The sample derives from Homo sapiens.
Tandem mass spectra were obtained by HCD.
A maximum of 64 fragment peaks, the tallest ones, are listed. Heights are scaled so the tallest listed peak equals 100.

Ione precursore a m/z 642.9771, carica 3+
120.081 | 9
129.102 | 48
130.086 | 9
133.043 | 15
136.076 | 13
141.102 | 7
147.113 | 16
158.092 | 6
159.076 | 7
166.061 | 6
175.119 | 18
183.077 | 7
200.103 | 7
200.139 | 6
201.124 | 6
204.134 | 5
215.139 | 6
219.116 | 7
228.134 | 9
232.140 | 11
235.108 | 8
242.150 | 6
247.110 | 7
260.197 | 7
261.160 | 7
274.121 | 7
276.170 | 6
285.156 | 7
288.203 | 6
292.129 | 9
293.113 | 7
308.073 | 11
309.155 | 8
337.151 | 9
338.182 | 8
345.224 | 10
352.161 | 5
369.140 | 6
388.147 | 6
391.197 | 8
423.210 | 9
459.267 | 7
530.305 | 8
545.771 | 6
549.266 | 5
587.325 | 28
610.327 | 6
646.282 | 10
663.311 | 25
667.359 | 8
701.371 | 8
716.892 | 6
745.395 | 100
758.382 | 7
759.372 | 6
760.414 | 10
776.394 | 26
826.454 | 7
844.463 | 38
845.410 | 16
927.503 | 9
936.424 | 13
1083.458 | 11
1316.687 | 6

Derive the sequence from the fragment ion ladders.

The precursor's neutral mass is 1925.909 Da, given m/z 642.9771 and charge 3+.

y ladder from the C-terminus, baseline water + proton = 19.018:
y1 175.119: +156.101 = R
y2 232.140: +57.021 = G
y3 345.224: +113.084 = L/I
y4 459.267: +114.043 = N
y5 530.305: +71.038 = A
y6 587.325: +57.020 = G
y8 745.395: +158.070 = a mass that would fit A + S, or G + T
y9 844.463: +99.068 = V
Between the last y ion and the whole peptide (MH+): 1082.45 = residues left unassigned

Reading from the N-terminal end, the b series starts at a proton (1.007):
b2 276.170: +275.163 = a mass that would fit F + K
b3 391.197: +115.027 = D
b5 549.266: +158.069 = a mass that would fit A + S, or G + T
b6 663.311: +114.045 = N
b7 776.394: +113.083 = L/I
b8 936.424: +160.030 = C(+57.02)
b9 1083.458: +147.034 = M(+15.99)

Together the steps give [275.163 Da]D[158.069 Da]NLC(+57.02)M(+15.99)V[158.070 Da]GANLGR, with each open stretch written as its mass. Mass does not tell L from I, so L stands for either.

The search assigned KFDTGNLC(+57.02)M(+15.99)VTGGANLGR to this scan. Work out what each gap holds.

The gap of 275.163 is KF, calculated 275.163.
The gap of 158.069 is TG, calculated 158.069.
The gap of 158.070 is TG, calculated 158.069.
Peptide mass: 1925.909 Da (calculated).

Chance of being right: 0.99
Assigned peaks: F immonium (120.081); C(cam) immonium (133.043); y1-NH3 (158.092); internal-TG (159.076); y1 (175.119); internal-NL-CO (200.139); internal-VT (201.124); internal-M(+15.99)V-CO (219.116); internal-NL (228.134); y2 (232.140); internal-M(+15.99)V (247.110); internal-LC(+57.02) (274.121); b2 (276.170); internal-GNL (285.156); internal-C(+57.02)M(+15.99) (308.073); y3 (345.224); internal-DTGN (388.147); b3 (391.197); y4 (459.267); y5 (530.305); b5 (549.266); y6 (587.325); b6-NH3 (646.282); b6 (663.311); y8 (745.395); b7-H2O (758.382); b7-NH3 (759.372); b7 (776.394); y9-H2O (826.454); y9 (844.463); y10-CH4SO (927.503); b8 (936.424); b9 (1083.458)